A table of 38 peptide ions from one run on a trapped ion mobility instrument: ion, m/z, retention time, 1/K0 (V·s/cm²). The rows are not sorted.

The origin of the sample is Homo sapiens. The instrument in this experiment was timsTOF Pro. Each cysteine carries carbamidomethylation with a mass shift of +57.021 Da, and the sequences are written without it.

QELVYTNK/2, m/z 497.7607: 25.3 min, 1/K0 0.860
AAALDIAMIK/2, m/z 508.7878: 60.3 min, 1/K0 0.858
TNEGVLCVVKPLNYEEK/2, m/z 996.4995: 57.6 min, 1/K0 1.176
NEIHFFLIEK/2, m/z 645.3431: 63.4 min, 1/K0 0.962
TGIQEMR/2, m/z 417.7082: 21.8 min, 1/K0 0.764
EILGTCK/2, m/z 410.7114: 22.2 min, 1/K0 0.769
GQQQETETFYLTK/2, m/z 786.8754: 44.9 min, 1/K0 1.034
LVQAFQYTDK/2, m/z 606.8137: 43.0 min, 1/K0 0.935
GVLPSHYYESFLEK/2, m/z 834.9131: 62.4 min, 1/K0 1.110
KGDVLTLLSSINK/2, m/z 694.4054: 68.9 min, 1/K0 0.989
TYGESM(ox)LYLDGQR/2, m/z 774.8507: 45.4 min, 1/K0 1.016
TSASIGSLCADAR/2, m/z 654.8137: 38.8 min, 1/K0 0.956
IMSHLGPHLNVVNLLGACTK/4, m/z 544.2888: 66.8 min, 1/K0 0.860
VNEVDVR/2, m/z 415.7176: 20.5 min, 1/K0 0.786
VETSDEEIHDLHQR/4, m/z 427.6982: 26.2 min, 1/K0 0.768
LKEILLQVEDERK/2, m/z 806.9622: 44.2 min, 1/K0 1.117
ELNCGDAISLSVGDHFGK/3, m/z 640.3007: 59.2 min, 1/K0 0.958
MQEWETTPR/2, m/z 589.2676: 34.0 min, 1/K0 0.915
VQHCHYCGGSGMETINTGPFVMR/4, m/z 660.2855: 50.4 min, 1/K0 0.957
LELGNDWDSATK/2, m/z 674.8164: 51.4 min, 1/K0 0.955
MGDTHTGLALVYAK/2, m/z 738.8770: 47.1 min, 1/K0 1.043
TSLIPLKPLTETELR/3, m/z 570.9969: 68.9 min, 1/K0 0.829
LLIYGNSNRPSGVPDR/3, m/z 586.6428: 42.6 min, 1/K0 0.839
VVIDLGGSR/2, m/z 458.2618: 42.1 min, 1/K0 0.812
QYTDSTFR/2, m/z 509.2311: 26.7 min, 1/K0 0.860
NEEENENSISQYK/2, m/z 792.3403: 28.8 min, 1/K0 1.016
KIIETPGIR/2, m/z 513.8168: 31.9 min, 1/K0 0.845
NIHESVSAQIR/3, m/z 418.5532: 27.0 min, 1/K0 0.778
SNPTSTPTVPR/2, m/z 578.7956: 29.0 min, 1/K0 0.890
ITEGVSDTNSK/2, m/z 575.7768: 17.9 min, 1/K0 0.872
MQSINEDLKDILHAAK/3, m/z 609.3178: 66.8 min, 1/K0 0.885
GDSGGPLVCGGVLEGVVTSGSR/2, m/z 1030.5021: 71.5 min, 1/K0 1.179
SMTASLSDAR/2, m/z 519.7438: 29.8 min, 1/K0 0.870
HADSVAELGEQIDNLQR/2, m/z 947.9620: 57.6 min, 1/K0 1.138
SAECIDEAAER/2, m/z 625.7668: 25.9 min, 1/K0 0.897
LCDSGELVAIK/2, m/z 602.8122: 47.6 min, 1/K0 0.917
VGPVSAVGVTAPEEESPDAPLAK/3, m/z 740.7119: 61.1 min, 1/K0 1.005
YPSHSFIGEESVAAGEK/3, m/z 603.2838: 41.4 min, 1/K0 0.846